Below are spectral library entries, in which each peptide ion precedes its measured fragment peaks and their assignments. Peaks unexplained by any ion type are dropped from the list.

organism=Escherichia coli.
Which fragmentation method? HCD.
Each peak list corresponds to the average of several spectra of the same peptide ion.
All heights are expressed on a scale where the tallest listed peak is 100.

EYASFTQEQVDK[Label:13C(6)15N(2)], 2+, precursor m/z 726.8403
101.071 20 Q immonium
102.055 17 a1
120.081 52 F immonium
131.081 10 internal AS-CO
136.075 86 Y immonium
137.116 35 y1-H2O
141.065 12 internal AS-H2O
155.126 22 y1
159.076 12 internal AS
212.102 8 internal TQ-H2O
230.113 22 internal TQ
249.123 6 internal FT
265.117 100 a2
270.153 25 y2
275.102 19 b2-H2O
293.112 18 b2
346.138 11 b3-H2O
359.153 9 internal TQE
369.221 14 y3
386.166 8 internal QEQ
479.269 7 y4-H2O
480.252 14 y4-NH3
487.213 7 internal TQEQ
497.279 12 y4
608.311 6 y5-H2O
626.322 14 y5
737.354 8 y6-NH3
754.379 7 y6
855.427 20 y7
1002.493 7 y8
1089.525 8 y9
How sure: secure, 99%

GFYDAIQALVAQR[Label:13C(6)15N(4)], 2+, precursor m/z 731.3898
101.071 16 Q immonium
120.081 100 F immonium
136.075 99 Y immonium
177.102 27 a2
205.097 14 b2
384.222 16 y3
667.411 19 y6
795.469 27 y7
908.554 15 y8
979.589 10 y9
How sure: secure, 99%